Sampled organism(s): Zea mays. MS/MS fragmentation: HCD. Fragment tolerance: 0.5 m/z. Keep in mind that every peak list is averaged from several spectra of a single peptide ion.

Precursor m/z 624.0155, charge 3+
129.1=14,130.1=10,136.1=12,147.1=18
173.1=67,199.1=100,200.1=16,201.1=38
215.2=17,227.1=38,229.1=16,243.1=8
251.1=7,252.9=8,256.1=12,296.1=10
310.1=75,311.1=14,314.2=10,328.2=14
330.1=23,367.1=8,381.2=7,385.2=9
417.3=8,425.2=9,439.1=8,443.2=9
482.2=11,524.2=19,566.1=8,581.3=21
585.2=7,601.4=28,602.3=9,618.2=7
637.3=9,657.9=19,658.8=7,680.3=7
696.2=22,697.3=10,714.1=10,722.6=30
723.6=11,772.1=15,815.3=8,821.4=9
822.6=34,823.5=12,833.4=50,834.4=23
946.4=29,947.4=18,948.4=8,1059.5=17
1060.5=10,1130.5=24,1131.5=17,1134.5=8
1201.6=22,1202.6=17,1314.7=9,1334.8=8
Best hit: LLTVELAALLHDVGDYK (confidence 99%)
Formula: C86H140N20O26; Monoisotopic mass: 1869.0248 Da; Matched intensity: 64%; Bonds covered: 15 of 16; Order not shown by the fragments: none
Fragment ions: 129.1 -> y1-H2O | 136.1 -> Y immonium | 147.1 -> y1 | 199.1 -> a2 | 227.1 -> b2 | 310.1 -> y2 | 328.2 -> b3 | 417.3 -> y7++ | 425.2 -> y3 | 439.1 -> y12+++ | 482.2 -> y4 | 566.1 -> y10++ | 581.3 -> y5 | 601.4 -> y11++ | 618.2 -> precursor-H2O+++ | 657.9 -> y12++ | 696.2 -> y6 | 697.3 -> y6 13C | 722.6 -> y13++ | 772.1 -> y14++ or b15-H2O++ | 815.3 -> y7-H2O | 822.6 -> y15++ | 833.4 -> y7 | 834.4 -> y7 13C | 946.4 -> y8 | 947.4 -> y8 13C | 1059.5 -> y9 | 1060.5 -> y9 13C | 1130.5 -> y10 | 1131.5 -> y10 13C | 1201.6 -> y11 | 1202.6 -> y11 13C | 1314.7 -> y12